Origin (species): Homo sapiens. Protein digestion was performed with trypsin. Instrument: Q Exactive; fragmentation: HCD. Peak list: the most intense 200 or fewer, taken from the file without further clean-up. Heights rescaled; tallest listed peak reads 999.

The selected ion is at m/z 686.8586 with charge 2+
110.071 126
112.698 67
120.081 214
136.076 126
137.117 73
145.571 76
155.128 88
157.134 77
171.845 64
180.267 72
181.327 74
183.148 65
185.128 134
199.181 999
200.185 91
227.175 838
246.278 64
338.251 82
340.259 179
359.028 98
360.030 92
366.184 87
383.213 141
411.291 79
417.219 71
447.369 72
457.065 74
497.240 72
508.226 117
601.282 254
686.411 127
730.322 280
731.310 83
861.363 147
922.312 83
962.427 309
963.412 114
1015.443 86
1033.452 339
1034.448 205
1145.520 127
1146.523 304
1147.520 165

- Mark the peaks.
  155.128 -> y(1) +K[Label:13C(6)15N(2)]; 383.213 -> y(4) +NGG; 601.282 -> y(6) +SM; 730.322 -> y(7) +E; 861.363 -> y(8) +M; 962.427 -> y(9) +T; 1033.452 -> y(10) +A; 1146.523 -> y(11) +L; 227.175 -> b(2) +LL; 340.259 -> b(3) +L; 411.291 -> b(4) +A; 137.117 -> y(1)-H2O; 366.184 -> y(4)-NH3; 1015.443 -> y(10)-H2O; 508.226 -> y(10)-H2O(2+); 199.181 -> a(2); 157.134 -> LA-CO internal; 185.128 -> LA internal; 417.219 -> LATM internal; 200.185 -> a(2) iso1; 1034.448 -> y(10) iso1; 1147.520 -> y(11) iso1

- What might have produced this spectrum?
  - LLLATMESMNGGK[Label:13C(6)15N(2)] | 0.99

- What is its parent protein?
  Aldehyde dehydrogenase 1A1 (ALDH1A1, P00352), residues 101 to 113.

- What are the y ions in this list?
  y1, y4, y6, y7, y8, y9, y10 and y11.